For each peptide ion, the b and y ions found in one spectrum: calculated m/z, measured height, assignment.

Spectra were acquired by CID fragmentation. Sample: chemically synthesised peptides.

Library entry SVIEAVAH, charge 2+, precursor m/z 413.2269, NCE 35
	639.3461 (100) "y6"
	320.1767 (51) "y6^2+"
	187.1077 (36) "b2"
	526.2620 (28) "y5"
	300.1918 (14) "b3"
	397.2194 (13) "y4"
	326.1823 (6) "y3"
	429.2344 (6) "b4"
	500.2715 (5) "b5"
	227.1139 (2) "y2"
	599.3399 (2) "b6"
	156.0768 (1) "y1"

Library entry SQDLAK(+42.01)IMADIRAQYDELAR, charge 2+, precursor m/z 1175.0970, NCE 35
	1234.6538 (100) "y10"
	1010.0382 (72) "y17^2+"
	1861.9113 (57) "b16"
	1131.5809 (31) "y19^2+"
	488.2827 (30) "y4"
	617.8306 (28) "y10^2+"
	1067.5516 (26) "y18^2+"
	965.4687 (24) "y8"
	798.4356 (18) "b7"
	1115.5402 (14) "b10"
	953.4962 (13) "y16^2+"
	917.9777 (10) "y15^2+"
	1052.5226 (10) "b18^2+"
	931.4593 (9) "b16^2+"
	1000.5132 (9) "b9"
	1349.6808 (9) "y11"
	685.3515 (8) "b6"
	894.4316 (8) "y7"
	1384.7253 (8) "b12"
	1455.7625 (8) "b13"
	1583.8210 (8) "b14"
	929.4761 (7) "b8"
	675.3441 (6) "y11^2+"
	766.3730 (6) "y6"
	1420.7179 (6) "y12"
	444.2089 (4) "b4"
	603.3097 (4) "y5"
	1088.0411 (4) "b19^2+"
	1121.5698 (4) "y9"
	792.4141 (3) "b14^2+"
	1228.6241 (3) "b11"
	1664.8424 (3) "y14"
	1990.9539 (3) "b17"
	359.2401 (2) "y3"
	515.2460 (2) "b5"
	558.2737 (2) "b10^2+"
	710.8626 (2) "y12^2+"
	728.3848 (2) "b13^2+"
	776.3828 (2) "y13^2+"
	832.9249 (2) "y14^2+"
	873.9458 (2) "b15^2+"
	995.9806 (2) "b17^2+"
	1746.8843 (2) "b15"
	331.1248 (1) "b3"

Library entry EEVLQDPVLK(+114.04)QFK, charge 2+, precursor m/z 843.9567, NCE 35
	973.5829 (100) "y7"
	1088.6099 (71) "y8"
	665.3799 (30) "y10^2+"
	1216.6685 (30) "y9"
	714.9141 (27) "y11^2+"
	664.3777 (26) "y4"
	777.4617 (22) "y5"
	714.3304 (17) "b6"
	358.1609 (11) "b3"
	1329.7526 (11) "y10"
	422.2398 (9) "y3"
	599.3035 (8) "b5"
	1265.6736 (8) "b10"
	471.2449 (7) "b4"
	910.4517 (7) "b8"
	1023.5357 (6) "b9"
	294.1812 (4) "y2"
	608.8379 (4) "y9^2+"
	259.0925 (3) "b2"
	697.3698 (3) "b11^2+"
	779.4354 (3) "y12^2+"
	1393.7322 (3) "b11"
	1540.8005 (3) "b12"
	487.2951 (2) "y7^2+"
	770.9039 (2) "b12^2+"
	811.3832 (2) "b7"
	876.5302 (2) "y6"
	544.8086 (1) "y8^2+"
	1428.8209 (1) "y11"

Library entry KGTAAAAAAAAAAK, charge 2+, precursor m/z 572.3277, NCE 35
	715.4097 (100) "y9"
	1015.5531 (97) "y13"
	786.4468 (64) "y10"
	997.5425 (46) "b13"
	644.3726 (42) "y8"
	926.5054 (42) "b12"
	502.2984 (34) "y6"
	958.5316 (34) "y12"
	428.2378 (31) "b11^2+"
	500.2827 (31) "b6"
	508.2802 (31) "y13^2+"
	857.4839 (25) "y11"
	429.2456 (24) "b5"
	713.3940 (23) "b9"
	463.7563 (22) "b12^2+"
	784.4312 (21) "b10"
	360.2242 (20) "y4"
	392.7192 (19) "b10^2+"
	855.4683 (19) "b11"
	218.1499 (16) "y2"
	642.3569 (15) "b8"
	357.2007 (13) "b9^2+"
	499.2749 (11) "b13^2+"
	431.2613 (9) "y5"
	186.1237 (7) "b2"
	289.1870 (6) "y3"
	358.2085 (6) "b4"
	393.7271 (4) "y10^2+"
	286.1635 (3) "b7^2+"
	287.1714 (3) "b3"
	573.3355 (2) "y7"
	479.7694 (1) "y12^2+"

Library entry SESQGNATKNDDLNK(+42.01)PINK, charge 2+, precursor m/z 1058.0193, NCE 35
	1644.7460 (100) "b15"
	471.2926 (75) "y4"
	949.9819 (73) "y17^2+"
	868.5251 (60) "y7"
	1247.5134 (53) "b12"
	983.5520 (52) "y8"
	1132.4866 (42) "b11"
	1212.6219 (38) "y10"
	1441.7645 (34) "y12"
	641.3981 (25) "y5"
	1340.7168 (25) "y11"
	1474.6405 (22) "b14"
	755.4410 (20) "y6"
	842.4366 (19) "y15^2+"
	984.9665 (19) "b18^2+"
	1098.5790 (16) "y9"
	1360.5975 (15) "b13"
	813.9259 (12) "y14^2+"
	1512.8016 (12) "y13"
	1854.8828 (12) "b17"
	1626.8446 (11) "y14"
	1017.4596 (9) "b10"
	1014.5032 (8) "y18^2+"
	775.3217 (7) "b8"
	927.9451 (7) "b17^2+"
	871.4030 (6) "b16^2+"
	906.4659 (6) "y16^2+"
	1683.8661 (6) "y15"
	903.4166 (5) "b9"
	756.9045 (4) "y13^2+"
	822.8766 (4) "b15^2+"
	674.2740 (3) "b7"
	721.3859 (3) "y12^2+"
	603.2369 (2) "b6"
	606.8146 (2) "y10^2+"
	624.2604 (2) "b12^2+"
	737.8239 (2) "b14^2+"
	374.2398 (1) "y3"

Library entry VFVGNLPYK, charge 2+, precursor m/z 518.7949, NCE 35
	790.4457 (100) "y7"
	247.1441 (43) "b2"
	691.3774 (41) "y6"
	407.2289 (16) "y3"
	346.2125 (9) "b3"
	469.2607 (7) "y8^2+"
	395.7265 (6) "y7^2+"
	630.3610 (6) "b6"
	634.3559 (4) "y5"
	937.5142 (4) "y8"
	403.2340 (2) "b4"
	890.4771 (2) "b8"
	310.1761 (1) "y2"

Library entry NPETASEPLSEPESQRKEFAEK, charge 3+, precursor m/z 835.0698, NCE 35
	887.9521 (100) "y15^2+"
	1082.0319 (77) "y19^2+"
	995.9894 (71) "y17^2+"
	1031.5081 (50) "y18^2+"
	952.4734 (21) "y16^2+"
	1146.5531 (13) "y20^2+"
	674.8464 (12) "y11^2+"
	782.8837 (6) "y13^2+"
	729.3050 (5) "b7"
	826.3577 (4) "b8"
	341.1456 (3) "b3"
	442.1932 (3) "b4"
	513.2303 (3) "b5"
	494.2609 (2) "y4"
	561.7988 (2) "y9^2+"
	600.2624 (2) "b6"
	739.3677 (2) "y12^2+"
	623.3035 (1) "y5"
	1005.4742 (1) "b18^2+"
	1155.5165 (1) "b11"
	1348.6855 (1) "y11"